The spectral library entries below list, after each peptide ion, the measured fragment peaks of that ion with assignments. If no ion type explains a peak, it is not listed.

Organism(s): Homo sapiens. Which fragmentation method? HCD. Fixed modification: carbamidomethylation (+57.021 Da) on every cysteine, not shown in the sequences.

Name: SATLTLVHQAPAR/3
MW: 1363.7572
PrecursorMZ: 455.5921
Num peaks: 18
159.076 47 b2
175.119 34 y1
187.144 62 TL-CO internal
197.128 45 TL-H2O internal
215.139 52 TL internal
340.186 51 y6 2+
343.206 23 y3
389.719 26 y7 2+
414.246 39 y4
446.263 18 y8 2+
496.785 76 y9 2+
542.306 63 y5
553.331 25 y10 2+
603.850 39 y11 2+
679.362 100 y6
778.431 49 y7
891.515 18 y8
992.563 23 y9
Probability: 99%

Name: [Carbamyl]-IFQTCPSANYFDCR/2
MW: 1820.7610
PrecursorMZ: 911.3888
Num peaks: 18
359.170 10 FQT-H2O internal
377.181 8 FQT internal
432.224 6 b3
450.174 6 y3
515.260 10 b4-H2O
533.275 6 b4
565.239 6 y9 2+
597.243 8 y4
645.254 6 y10 2+
750.800 4 y12-H2O 2+
760.306 7 y5
824.332 5 y13-H2O 2+
874.345 9 y6
945.379 6 y7
1032.413 6 y8
1129.471 100 y9
1289.501 28 y10
1390.549 28 y11
Probability: 99%

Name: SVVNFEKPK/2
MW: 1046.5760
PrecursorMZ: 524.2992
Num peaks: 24
120.083 4 imm(F)
129.104 23 y1-H2O
147.115 5 y1
159.115 100 a2
169.100 4 b2-H2O
187.110 56 b2
214.122 15 VN internal
226.158 5 y2-H2O
234.127 4 NF-CO internal
240.138 9 EK-H2O internal
244.169 19 y2
258.148 5 EK internal
262.123 9 NF internal
286.179 9 b3
361.192 5 VNF internal
372.266 14 y3
391.167 12 NFE internal
431.252 5 y7 2+
501.310 9 y4
648.381 23 y5
745.396 9 y6-NH3
762.424 53 y6
844.473 7 y7-NH3
861.495 54 y7
Probability: 99%

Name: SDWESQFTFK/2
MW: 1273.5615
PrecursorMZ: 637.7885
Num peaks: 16
120.081 33 imm(F)
129.102 16 y1-H2O
130.087 13 y1-NH3
147.113 23 y1
159.091 99 imm(W)
175.071 12 a2
203.066 16 b2
216.100 12 SQ internal
294.181 22 y2
395.229 21 y3
528.245 24 y8-NH3 2+
542.296 20 y4
757.387 100 y6
868.417 20 y7-H2O
886.429 69 y7
1072.511 31 y8
Probability: 99%

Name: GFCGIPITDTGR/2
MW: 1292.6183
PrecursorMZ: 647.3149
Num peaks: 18
143.118 7 GI-CO internal
171.112 3 GI internal
175.119 4 y1
177.102 4 a2
205.097 3 b2
218.059 7 CG internal
331.141 14 CGI internal
333.187 8 y3
365.127 4 b3
422.149 8 b4
507.237 10 a5
535.230 3 b5
549.259 3 y5
742.376 3 y7-NH3
759.398 100 y7
872.487 3 y8
929.504 12 y9
1089.539 4 y10
Probability: 99%